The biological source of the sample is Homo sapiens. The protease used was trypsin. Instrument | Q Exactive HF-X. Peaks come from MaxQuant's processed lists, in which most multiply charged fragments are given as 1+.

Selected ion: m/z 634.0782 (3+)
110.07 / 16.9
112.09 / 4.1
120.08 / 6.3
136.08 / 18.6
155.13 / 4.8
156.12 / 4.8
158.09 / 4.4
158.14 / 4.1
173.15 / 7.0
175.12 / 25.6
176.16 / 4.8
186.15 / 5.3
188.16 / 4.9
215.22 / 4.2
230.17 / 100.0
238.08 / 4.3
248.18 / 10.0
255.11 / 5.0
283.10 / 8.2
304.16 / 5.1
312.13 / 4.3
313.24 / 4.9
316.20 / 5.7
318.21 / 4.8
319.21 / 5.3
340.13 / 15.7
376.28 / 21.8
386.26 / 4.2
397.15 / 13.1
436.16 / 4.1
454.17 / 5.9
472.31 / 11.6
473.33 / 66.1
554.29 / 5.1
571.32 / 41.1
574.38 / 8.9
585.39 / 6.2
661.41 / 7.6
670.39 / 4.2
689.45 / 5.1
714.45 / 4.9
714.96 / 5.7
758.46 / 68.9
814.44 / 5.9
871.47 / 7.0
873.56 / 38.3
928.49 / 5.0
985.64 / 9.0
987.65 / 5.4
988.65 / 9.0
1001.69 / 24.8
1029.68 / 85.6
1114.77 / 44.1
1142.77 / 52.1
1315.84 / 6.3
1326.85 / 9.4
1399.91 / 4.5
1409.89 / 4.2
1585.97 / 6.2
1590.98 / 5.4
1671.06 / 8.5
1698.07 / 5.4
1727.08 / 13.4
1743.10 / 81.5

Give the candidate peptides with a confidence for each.
NK(tmt)LSK(tmt)IPSTPK(tmt)
How sure: 0.99
Alternatives: none found

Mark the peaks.
376.28,y1
473.33,y2
574.38,y3
661.41,y4
758.46,y5
1315.84,y8
714.96,y9 2+
472.31,b2
585.39,b3
1029.68,b5
1142.77,b6
1326.85,b8
1409.89,b9-H2O
1001.69,a5
1114.77,a6
230.17,intact tag

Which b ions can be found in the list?
b2, b3, b5, b6 and b8.

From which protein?
Echinoderm microtubule-associated protein-like 4 (EML4, Q9HC35), residues 193 to 203.